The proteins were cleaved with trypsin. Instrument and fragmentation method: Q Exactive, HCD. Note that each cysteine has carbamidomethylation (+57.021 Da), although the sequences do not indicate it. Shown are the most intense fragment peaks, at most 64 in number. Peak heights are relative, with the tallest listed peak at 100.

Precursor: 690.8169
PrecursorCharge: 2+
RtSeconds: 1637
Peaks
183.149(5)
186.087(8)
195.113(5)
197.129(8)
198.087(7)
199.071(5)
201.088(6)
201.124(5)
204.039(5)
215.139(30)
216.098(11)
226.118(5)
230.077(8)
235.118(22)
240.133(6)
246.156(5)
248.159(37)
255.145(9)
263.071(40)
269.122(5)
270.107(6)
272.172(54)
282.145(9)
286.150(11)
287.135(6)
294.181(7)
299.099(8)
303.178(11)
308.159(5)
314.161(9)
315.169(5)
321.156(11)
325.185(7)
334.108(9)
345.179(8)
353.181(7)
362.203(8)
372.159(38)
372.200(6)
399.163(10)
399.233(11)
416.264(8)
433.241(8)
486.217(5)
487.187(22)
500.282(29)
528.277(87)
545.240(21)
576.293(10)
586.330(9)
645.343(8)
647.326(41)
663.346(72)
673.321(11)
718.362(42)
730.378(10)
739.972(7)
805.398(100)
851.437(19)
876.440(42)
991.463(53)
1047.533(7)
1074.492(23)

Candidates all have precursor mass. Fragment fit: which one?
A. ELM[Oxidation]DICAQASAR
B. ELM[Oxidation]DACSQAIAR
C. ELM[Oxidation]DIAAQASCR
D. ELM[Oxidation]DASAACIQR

It's D: ELM[Oxidation]DASAACIQR. How many b and y ions does each candidate match? 3 for A, 4 for B, 2 for C and 8 for D.

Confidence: very strong, 99%
Peak identities: 215.14 (a2) | 286.15 (y2-NH3) | 303.18 (y2) | 334.11 (int(M[Oxidation]DA)) | 372.16 (b3-H2O) | 399.23 (y3-NH3) | 416.26 (y3) | 487.19 (b4-H2O) | 576.29 (y4) | 647.33 (y5) | 718.36 (y6) | 805.40 (y7) | 876.44 (y8) | 991.46 (y9)